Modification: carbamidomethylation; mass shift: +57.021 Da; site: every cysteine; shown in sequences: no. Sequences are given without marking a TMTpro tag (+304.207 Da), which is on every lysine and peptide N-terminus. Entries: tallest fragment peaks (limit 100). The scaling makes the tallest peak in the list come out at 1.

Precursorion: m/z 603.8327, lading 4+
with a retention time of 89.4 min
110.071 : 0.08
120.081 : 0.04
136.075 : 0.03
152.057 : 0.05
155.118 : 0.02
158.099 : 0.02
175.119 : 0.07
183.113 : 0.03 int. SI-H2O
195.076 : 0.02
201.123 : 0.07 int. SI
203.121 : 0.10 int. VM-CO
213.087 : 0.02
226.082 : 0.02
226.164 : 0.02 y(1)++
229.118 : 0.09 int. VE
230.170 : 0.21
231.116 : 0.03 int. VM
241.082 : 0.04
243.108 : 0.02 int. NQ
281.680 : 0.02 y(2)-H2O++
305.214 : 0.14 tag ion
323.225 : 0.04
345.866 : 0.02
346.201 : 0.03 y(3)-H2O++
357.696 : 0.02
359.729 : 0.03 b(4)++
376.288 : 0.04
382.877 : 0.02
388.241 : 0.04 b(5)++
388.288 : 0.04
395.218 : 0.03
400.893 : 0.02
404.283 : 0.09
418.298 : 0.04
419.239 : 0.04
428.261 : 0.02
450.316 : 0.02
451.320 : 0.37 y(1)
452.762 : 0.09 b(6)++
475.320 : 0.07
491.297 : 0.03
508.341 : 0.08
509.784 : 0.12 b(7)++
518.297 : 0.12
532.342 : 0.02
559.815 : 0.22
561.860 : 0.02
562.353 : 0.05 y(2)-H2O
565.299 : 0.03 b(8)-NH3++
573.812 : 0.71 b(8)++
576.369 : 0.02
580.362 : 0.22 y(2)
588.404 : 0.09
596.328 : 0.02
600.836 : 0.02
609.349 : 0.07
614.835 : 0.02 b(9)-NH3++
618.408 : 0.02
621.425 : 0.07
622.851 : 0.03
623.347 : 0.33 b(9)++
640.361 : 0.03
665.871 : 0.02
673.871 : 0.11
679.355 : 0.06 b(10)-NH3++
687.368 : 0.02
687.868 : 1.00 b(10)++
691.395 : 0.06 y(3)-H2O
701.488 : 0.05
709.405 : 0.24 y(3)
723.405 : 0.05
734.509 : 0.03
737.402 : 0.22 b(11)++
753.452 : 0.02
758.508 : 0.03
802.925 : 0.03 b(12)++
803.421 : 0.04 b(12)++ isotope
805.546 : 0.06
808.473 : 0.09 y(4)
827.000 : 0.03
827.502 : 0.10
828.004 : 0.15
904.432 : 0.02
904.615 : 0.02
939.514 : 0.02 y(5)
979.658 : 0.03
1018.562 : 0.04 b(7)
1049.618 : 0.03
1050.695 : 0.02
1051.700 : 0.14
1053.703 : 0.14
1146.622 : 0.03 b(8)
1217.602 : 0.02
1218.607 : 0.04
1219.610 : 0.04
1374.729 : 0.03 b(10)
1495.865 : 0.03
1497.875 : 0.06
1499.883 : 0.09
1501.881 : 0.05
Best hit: RGSIGENQVEVMVEEK (confident, 99%)
Elemental formula: C90[13C]14H176N24[15N]4O34S
Monoisotopic mass: 2411.2976 Da
Error: +1.7 ppm
Cleavages seen: 12 of 15
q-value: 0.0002
From protein: Caldesmon (CALD1, Q05682)
Position in protein: 200-215
Observed mass: 2411.302 Da
Residues whose order the peaks leave open: R1-I4

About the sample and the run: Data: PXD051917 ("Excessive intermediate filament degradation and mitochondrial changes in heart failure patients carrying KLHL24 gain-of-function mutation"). The analysed material came from Homo sapiens. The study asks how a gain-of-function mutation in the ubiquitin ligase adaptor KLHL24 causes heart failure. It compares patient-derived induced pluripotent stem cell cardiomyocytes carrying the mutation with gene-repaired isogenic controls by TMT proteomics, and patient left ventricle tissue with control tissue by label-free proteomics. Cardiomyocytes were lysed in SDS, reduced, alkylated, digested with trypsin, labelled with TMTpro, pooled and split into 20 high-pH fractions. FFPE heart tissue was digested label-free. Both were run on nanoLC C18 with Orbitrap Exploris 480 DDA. The protease used was trypsin. Acquired on Orbitrap Exploris 480 with HCD.